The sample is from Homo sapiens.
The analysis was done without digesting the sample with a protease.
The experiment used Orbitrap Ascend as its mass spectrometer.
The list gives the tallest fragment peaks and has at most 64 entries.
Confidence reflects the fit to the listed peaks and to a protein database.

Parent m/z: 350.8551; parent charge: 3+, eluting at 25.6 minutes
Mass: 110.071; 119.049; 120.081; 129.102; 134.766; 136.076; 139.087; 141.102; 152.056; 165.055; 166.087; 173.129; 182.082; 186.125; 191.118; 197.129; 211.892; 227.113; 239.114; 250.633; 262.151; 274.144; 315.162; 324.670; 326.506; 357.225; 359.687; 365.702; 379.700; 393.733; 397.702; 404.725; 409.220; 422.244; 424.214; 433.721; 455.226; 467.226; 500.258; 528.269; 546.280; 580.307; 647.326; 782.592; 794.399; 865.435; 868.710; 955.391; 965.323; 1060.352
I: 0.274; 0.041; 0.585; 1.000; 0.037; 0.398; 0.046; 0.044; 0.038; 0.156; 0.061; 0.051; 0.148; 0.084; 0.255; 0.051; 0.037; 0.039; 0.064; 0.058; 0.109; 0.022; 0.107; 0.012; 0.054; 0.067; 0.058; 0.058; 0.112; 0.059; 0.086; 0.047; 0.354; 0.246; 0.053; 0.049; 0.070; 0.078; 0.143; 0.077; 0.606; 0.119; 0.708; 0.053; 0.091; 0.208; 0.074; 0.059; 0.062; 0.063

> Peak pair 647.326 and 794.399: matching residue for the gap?
It works out to 147.073, which fits phenylalanine (F) (residue mass 147.068).

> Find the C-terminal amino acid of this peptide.
The residue is phenylalanine (F).

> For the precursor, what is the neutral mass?
Neutral mass = 3 × (m/z − 1.00728) = 1049.543 Da.

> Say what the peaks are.
647.326 y(5) | 546.280 y(4) | 120.081 b(3)-18(2+) | 409.220 y(3) | 110.071 immonium H | 865.435 y(7) | 315.162 y(5)-18(2+) | 794.399 y(6) | 397.702 y(6)(2+) | 186.125 b(2) | 528.269 y(4)-18 | 239.114 int TH | 166.087 y(1) | 424.214 y(7)-18(2+)

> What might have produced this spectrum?
#1 GKAFTHSRF: 99%

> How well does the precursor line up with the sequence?
From the calculated m/z, 350.8542, an error of +2.7 ppm follows.